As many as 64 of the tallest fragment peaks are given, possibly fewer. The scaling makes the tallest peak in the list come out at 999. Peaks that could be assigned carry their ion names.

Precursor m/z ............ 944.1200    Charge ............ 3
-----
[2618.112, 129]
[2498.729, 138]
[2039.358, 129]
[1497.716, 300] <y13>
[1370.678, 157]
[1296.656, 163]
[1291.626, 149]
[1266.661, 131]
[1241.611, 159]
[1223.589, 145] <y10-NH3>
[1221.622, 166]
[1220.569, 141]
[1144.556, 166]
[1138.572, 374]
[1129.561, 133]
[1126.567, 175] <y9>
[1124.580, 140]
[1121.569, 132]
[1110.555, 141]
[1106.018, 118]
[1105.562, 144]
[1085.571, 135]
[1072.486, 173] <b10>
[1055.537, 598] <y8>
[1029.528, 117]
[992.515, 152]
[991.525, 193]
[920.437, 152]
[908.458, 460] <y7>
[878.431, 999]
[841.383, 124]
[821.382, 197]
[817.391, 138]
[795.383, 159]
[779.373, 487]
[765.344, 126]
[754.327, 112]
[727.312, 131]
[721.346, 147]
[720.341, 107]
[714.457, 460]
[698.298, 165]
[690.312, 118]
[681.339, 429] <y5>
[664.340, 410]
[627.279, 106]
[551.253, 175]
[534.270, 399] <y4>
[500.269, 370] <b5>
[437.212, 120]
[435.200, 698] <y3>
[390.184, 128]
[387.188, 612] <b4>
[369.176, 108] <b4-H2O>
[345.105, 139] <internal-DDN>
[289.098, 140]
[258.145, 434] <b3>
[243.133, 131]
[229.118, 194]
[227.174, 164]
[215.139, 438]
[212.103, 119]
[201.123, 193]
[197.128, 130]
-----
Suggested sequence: SAVEILDDDNFLGAENAFNLFVC(cam)QK at M+1 (high, 90%)
Monoisotopic mass: 2828.3327 Da
Explained intensity: 35%
From protein: DNA damage-binding protein 1 (DDB1, Q16531)
Species: Homo sapiens
Measured neutral mass: 2829.338 Da (M+1 peak)
Order taken from the database: S1-V3, L6-N10, F11-L12, G13-N16, N19-L20, C23-K25

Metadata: Organism(s): Homo sapiens. Experimental condition: material: cultured cells; medium: RPMI 1640 with 10% fetal calf serum. Fragmentation: HCD.